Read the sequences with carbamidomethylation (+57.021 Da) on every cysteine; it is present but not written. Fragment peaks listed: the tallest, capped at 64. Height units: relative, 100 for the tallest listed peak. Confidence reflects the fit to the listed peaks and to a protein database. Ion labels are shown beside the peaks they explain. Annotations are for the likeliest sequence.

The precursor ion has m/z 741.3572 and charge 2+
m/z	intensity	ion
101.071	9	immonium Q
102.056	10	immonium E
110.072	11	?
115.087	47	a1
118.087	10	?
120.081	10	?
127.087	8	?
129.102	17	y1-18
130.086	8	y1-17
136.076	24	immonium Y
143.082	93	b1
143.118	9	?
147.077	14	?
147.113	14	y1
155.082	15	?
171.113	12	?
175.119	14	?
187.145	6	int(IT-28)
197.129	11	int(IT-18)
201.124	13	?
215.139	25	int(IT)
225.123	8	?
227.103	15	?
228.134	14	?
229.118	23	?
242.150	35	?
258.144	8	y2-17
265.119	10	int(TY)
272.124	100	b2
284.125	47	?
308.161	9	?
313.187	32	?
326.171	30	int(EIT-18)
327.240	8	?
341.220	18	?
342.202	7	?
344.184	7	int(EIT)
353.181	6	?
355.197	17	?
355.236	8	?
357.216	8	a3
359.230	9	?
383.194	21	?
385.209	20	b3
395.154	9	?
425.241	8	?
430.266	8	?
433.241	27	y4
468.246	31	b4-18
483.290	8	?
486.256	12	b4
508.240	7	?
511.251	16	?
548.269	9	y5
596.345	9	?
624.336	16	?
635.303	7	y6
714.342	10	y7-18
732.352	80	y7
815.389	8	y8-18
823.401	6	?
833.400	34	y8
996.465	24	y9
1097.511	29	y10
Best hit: [Carbamyl]-VEITYTPSDGTQK (secure, 99%)
Elemental formula: C63H100N16O25
Calculated mass: 1480.7046 Da
Intensity explained: 60%
Protein match: Isocitrate dehydrogenase [NADP] cytoplasmic (IDH1, O75874)
Species: Homo sapiens
Order not fixed by the main ion series: G10-Q12

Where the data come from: organism=Homo sapiens. The sample: material: liver tissue; method: LC-MS/MS, Q Exactive HF. Proteins were proteolysed with trypsin. Spectra were acquired by HCD fragmentation.